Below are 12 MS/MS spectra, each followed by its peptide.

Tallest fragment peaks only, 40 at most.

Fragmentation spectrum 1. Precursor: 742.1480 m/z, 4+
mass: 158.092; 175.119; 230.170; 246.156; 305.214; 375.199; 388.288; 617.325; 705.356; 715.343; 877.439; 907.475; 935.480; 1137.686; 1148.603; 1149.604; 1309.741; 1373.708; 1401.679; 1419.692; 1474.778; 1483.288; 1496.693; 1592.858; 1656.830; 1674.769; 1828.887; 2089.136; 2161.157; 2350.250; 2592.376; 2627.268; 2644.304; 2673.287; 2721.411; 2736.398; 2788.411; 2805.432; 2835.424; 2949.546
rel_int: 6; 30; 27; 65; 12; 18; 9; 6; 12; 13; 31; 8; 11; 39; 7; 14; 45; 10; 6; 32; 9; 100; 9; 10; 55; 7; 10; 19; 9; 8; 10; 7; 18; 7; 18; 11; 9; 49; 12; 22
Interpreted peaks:
mz,ion
158.092,y1-17
175.119,y1
246.156,y2
305.214,tag ion
375.199,y3
617.325,y5
877.439,y7
907.475,b15^3+
1137.686,b4
1309.741,y8
1373.708,b6
1483.288,p^2+
1592.858,y11
1656.830,b9
1828.887,y13
2089.136,b10
Top hit: [+304.2071]-K[+304.2071]REDC[+45.9877]SPADK[+304.2071]PYIEEAR - 90%
From protein: Carboxymethylenebutenolidase homolog (Cmbl, Q8R1G2); Neutral mass: 2964.563 Da

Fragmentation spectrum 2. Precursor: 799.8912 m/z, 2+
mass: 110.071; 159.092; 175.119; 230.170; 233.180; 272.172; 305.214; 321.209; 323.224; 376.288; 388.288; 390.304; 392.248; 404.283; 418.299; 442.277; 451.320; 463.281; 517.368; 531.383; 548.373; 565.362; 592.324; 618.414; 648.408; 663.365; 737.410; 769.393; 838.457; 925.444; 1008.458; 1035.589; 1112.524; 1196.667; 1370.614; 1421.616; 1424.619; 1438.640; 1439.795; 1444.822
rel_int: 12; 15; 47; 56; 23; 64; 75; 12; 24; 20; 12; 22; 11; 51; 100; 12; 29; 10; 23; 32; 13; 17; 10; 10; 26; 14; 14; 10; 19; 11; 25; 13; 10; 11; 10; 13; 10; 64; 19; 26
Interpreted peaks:
mz,ion
159.092,immonium W
175.119,y1
305.214,tag ion
463.281,b2
592.324,b3
663.365,b4
925.444,b6
Top hit: [+304.2071]-GTEALC[+45.9877]WAGGQR - 90%
From protein: U3 small nucleolar RNA-associated protein 4 homolog (Utp4, Q8R2N2); Neutral mass: 1597.768 Da

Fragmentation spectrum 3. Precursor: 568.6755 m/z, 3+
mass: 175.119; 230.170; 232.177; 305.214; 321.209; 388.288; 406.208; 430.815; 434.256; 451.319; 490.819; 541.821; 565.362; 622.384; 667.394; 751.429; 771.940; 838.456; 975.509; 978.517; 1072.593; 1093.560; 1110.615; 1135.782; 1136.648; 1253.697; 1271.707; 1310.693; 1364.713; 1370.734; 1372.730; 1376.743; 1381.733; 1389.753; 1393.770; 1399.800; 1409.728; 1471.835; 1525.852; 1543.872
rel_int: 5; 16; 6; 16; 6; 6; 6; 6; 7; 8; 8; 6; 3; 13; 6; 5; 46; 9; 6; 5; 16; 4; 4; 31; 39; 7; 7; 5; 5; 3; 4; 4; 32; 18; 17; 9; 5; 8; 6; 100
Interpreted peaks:
mz,ion
305.214,tag ion
434.256,b1
451.319,y1
541.821,b4^2+
565.362,y2
622.384,y3
751.429,y4
838.456,y5
1253.697,b6
Top hit: (+304.21)-EK(+304.21)SEGNK(+304.21) - 90%
Molecular formula: C55[13C]21H129N13[15N]6O23; Calculated mass: 1703.0035 Da; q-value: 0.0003; From protein: Chromobox protein homolog 5 (Cbx5, Q61686); Neutral mass: 1703.005 Da

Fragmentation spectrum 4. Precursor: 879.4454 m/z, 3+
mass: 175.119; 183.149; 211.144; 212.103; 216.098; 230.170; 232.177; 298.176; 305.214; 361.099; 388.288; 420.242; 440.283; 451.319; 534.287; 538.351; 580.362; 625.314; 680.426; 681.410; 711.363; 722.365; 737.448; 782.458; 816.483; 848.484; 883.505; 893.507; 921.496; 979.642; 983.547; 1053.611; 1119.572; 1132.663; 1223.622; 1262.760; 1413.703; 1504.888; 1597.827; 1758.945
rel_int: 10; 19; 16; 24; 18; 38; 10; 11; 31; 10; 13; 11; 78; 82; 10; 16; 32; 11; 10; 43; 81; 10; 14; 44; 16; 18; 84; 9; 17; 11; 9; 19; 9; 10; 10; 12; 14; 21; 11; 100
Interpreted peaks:
mz,ion
183.149,internal PL-28
211.144,internal PL
212.103,internal PN
216.098,internal SQ
298.176,internal PLS
305.214,tag ion
361.099,internal PNC[+45.9877]
451.319,y1
580.362,y2
681.410,y3
711.363,b3
782.458,y4
883.505,y5
893.507,a5
921.496,b5
1053.611,y7
1119.572,b7-17
1223.622,b8
1413.703,y10
Top hit: [+304.2071]-NEYPLSQSPNC[+45.9877]GITTTEK[+304.2071] - 90%
From protein: Titin (Ttn, A2ASS6); Neutral mass: 2635.314 Da

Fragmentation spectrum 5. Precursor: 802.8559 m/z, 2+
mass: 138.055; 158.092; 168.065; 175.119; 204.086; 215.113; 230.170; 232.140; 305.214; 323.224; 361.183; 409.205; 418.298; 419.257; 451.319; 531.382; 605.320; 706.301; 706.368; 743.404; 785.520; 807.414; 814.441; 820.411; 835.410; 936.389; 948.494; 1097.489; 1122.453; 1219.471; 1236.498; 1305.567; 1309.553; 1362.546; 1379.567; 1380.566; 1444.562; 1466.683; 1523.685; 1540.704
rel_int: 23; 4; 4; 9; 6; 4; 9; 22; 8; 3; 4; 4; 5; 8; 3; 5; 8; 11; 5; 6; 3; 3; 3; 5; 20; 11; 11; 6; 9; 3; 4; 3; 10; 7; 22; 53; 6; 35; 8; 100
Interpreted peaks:
mz,ion
158.092,y1-17
175.119,y1
215.113,y2-17
232.140,y2
305.214,tag ion
361.183,y3
419.257,b1
605.320,b3
706.301,y6-64
706.368,b4
807.414,a5
835.410,b5
936.389,y8-64
948.494,b6
1097.489,b7
1122.453,y10-64
Top hit: [+304.2071]-NGETELC[+45.9877]M[+15.9949]EGR - 90%
From protein: Activator of 90 kDa heat shock protein ATPase homolog 1 (Ahsa1, Q8BK64); Neutral mass: 1603.697 Da

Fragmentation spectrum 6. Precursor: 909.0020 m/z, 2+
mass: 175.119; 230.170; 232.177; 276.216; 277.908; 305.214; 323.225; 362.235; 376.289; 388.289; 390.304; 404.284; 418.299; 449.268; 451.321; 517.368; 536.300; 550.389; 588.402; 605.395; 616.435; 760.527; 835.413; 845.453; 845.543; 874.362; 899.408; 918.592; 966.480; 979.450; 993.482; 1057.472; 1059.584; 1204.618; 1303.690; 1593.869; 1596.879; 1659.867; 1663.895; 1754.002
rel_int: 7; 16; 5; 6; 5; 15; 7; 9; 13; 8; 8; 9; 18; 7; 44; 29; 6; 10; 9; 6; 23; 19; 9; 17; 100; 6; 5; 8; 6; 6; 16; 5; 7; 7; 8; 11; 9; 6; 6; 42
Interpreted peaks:
mz,ion
305.214,tag ion
362.235,b1
449.268,b2
451.321,y1
536.300,b3
550.389,y2
760.527,y4
835.413,b6-64
899.408,b6
918.592,y6
993.482,b8-64
1057.472,b8
Top hit: (+304.21)-GSSM(+15.99)TDGTPLVK(+304.21) - 99%
Molecular formula: C65[13C]14H135N15[15N]4O26S; Calculated mass: 1815.9897 Da; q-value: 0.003; From protein: Intraflagellar transport protein 57 homolog (Ift57, Q8BXG3); Neutral mass: 1815.989 Da

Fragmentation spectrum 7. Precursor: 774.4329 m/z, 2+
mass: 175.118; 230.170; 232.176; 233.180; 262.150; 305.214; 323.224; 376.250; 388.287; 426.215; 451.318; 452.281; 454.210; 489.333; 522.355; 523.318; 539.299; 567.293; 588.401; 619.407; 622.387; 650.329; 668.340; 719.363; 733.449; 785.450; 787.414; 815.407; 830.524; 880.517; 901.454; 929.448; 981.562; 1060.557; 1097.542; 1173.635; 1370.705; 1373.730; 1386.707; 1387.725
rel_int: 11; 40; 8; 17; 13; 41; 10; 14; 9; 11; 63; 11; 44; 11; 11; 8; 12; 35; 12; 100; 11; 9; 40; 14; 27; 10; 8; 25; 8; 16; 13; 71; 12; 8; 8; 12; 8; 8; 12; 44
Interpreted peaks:
mz,ion
305.214,tag ion
426.215,a1
451.318,y1
454.210,b1
522.355,y2
539.299,a2
567.293,b2
619.407,y3
650.329,b3-18
668.340,b3
733.449,y4
787.414,a4
815.407,b4
880.517,y5
901.454,a5
929.448,b5
981.562,y6
1097.542,b7
Top hit: [+304.2071]-C[+45.9877]LTFNPAK[+304.2071] - 90%
From protein: Cyclin-dependent kinase 6 (Cdk6, Q64261); Neutral mass: 1546.851 Da

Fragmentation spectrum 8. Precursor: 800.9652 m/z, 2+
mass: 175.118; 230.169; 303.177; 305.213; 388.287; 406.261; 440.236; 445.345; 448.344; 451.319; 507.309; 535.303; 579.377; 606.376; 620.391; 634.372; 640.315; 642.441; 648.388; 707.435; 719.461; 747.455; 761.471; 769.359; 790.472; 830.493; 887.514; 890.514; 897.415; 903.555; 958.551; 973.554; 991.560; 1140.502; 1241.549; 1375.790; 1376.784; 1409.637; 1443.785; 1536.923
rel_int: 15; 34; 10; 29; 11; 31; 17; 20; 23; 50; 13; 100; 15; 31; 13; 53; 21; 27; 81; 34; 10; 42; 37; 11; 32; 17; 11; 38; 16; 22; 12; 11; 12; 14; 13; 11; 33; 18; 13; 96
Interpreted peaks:
mz,ion
305.213,tag ion
406.261,b1
451.319,y1
507.309,a2
535.303,b2
579.377,y2
606.376,a3
634.372,b3
707.435,y4
719.461,a4
747.455,b4
790.472,y5-64
830.493,b5-64
887.514,b6-64
903.555,y6-64
958.551,b7-64
Top hit: (+304.21)-TEVLM(+15.99)GAQK(+304.21) - 99%
Molecular formula: C57[13C]14H123N13[15N]4O21S; Calculated mass: 1599.9151 Da; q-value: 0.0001; From protein: Laminin subunit beta-2 (Lamb2, Q61292); Neutral mass: 1599.916 Da

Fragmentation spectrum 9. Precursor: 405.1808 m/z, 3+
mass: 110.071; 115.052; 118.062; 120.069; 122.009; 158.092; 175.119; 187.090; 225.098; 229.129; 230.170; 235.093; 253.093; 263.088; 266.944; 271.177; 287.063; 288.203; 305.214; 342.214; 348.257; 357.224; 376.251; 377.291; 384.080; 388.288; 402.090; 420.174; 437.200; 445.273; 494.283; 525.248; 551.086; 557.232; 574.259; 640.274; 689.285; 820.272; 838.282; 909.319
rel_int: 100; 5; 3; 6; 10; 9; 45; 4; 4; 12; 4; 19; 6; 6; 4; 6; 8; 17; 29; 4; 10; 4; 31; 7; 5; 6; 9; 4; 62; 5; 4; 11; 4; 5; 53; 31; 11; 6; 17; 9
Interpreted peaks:
mz,ion
110.071,immonium H
158.092,y1-17
175.119,y1
225.098,internal DH-28
235.093,internal C[+45.9877]L-28
253.093,internal DH
263.088,internal C[+45.9877]L
271.177,y2-17
287.063,internal HC[+45.9877]
288.203,y2
305.214,tag ion
348.257,a1
376.251,b1
402.090,internal C[+45.9877]DH
420.174,y3-17
437.200,y3
525.248,b2
551.086,internal C[+45.9877]DHC[+45.9877]
557.232,y4-17
574.259,y4
640.274,b3
689.285,y5
820.272,y6-18
838.282,y6
Top hit: [+304.2071]-AC[+45.9877]DHC[+45.9877]LR - 90%
From protein: Protein-lysine N-trimethyltransferase SMYD5 (Smyd5, Q3TYX3); Neutral mass: 1212.521 Da

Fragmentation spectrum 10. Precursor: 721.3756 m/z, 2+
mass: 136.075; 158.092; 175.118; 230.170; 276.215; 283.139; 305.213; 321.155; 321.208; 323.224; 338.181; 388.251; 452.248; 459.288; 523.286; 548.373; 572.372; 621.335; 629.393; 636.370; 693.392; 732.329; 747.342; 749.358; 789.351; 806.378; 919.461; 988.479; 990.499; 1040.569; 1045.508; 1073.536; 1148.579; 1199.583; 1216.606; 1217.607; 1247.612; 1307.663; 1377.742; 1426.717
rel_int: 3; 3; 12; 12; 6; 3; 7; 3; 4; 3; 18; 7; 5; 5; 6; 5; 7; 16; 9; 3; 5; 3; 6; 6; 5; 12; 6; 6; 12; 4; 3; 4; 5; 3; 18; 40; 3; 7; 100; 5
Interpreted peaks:
mz,ion
136.075,immonium Y
158.092,y1-17
175.118,y1
283.139,internal PGQ
305.213,tag ion
321.155,y2-17
338.181,y2
452.248,b1
459.288,b2-64
523.286,b2
572.372,b3-64
629.393,b4-64
636.370,b3
693.392,b4
732.329,y6-17
749.358,y6
789.351,y7-17
806.378,y7
919.461,y8
990.499,y9
1040.569,b8-64
Top hit: (+304.21)-M(+15.99)ALGPGQEYR - 99%
Molecular formula: C56[13C]7H101N15[15N]2O19S; Calculated mass: 1440.7356 Da; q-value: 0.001; Neutral mass: 1440.737 Da

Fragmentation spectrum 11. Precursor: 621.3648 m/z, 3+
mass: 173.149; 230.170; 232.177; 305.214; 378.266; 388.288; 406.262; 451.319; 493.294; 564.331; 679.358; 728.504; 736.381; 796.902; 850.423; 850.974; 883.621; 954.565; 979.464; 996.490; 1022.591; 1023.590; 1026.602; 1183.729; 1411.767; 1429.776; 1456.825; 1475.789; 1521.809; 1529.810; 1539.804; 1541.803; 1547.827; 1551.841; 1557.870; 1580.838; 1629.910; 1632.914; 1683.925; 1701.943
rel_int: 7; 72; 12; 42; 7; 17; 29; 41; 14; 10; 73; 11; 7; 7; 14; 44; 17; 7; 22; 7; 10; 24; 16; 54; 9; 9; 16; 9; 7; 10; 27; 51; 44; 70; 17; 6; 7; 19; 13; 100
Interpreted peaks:
mz,ion
305.214,tag ion
378.266,a1
406.262,b1
451.319,y1
493.294,b2
564.331,b3
679.358,b4
736.381,b5
850.423,b6
883.621,y2
979.464,b7
1183.729,y5
1411.767,b8
1456.825,y8
Top hit: (+304.21)-TSADGNEK(+304.21)K(+304.21) - 99%
Molecular formula: C61[13C]21H139N15[15N]6O26; Calculated mass: 1861.0727 Da; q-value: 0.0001; From protein: 14-3-3 protein gamma (Ywhag, P61982); Neutral mass: 1861.073 Da

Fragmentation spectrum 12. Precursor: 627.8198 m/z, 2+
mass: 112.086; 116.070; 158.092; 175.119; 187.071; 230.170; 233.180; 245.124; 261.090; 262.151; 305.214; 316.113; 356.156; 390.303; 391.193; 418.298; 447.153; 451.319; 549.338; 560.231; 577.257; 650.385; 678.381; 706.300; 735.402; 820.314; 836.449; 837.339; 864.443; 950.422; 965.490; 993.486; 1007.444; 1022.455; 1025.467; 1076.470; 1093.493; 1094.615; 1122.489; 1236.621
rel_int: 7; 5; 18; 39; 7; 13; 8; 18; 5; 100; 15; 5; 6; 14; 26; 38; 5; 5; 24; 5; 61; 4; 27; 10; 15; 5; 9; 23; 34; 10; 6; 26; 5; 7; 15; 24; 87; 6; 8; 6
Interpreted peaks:
mz,ion
112.086,immonium R-17
158.092,y1-17
175.119,y1
187.071,internal EG
245.124,y2-17
261.090,internal ME
262.151,y2
305.214,tag ion
316.113,internal EGE
390.303,a1
391.193,y3
418.298,b1
447.153,internal MEGE
549.338,b2
560.231,y5-17
577.257,y5
650.385,a3
678.381,b3
706.300,y6
735.402,b4
820.314,y7-17
836.449,a5
837.339,y7
864.443,b5
965.490,a6
993.486,b6
Top hit: (+304.21)-LMEGEESR - 99%
Molecular formula: C45[13C]7H88N12[15N]2O19S; Calculated mass: 1253.6246 Da; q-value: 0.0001; From protein: Keratin, type II cytoskeletal 80 (Krt80, Q0VBK2); Neutral mass: 1253.625 Da

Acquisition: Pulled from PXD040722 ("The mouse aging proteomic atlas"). Sample organism: Mus musculus. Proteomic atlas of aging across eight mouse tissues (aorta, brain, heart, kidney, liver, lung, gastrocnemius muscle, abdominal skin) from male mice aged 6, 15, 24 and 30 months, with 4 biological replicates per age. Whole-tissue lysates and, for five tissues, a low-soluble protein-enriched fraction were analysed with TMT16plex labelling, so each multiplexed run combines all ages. Tissue pulverised in liquid nitrogen; whole-tissue lysate in Laemmli buffer or low-soluble fraction after SDS/water washes; S-Trap trypsin digestion, TMT16plex labelling, high-pH RP fractionation; nano-LC C18 on Orbitrap Fusion Lumos, positive DDA. Cleavage enzyme: trypsin. Measured on Orbitrap Fusion Lumos.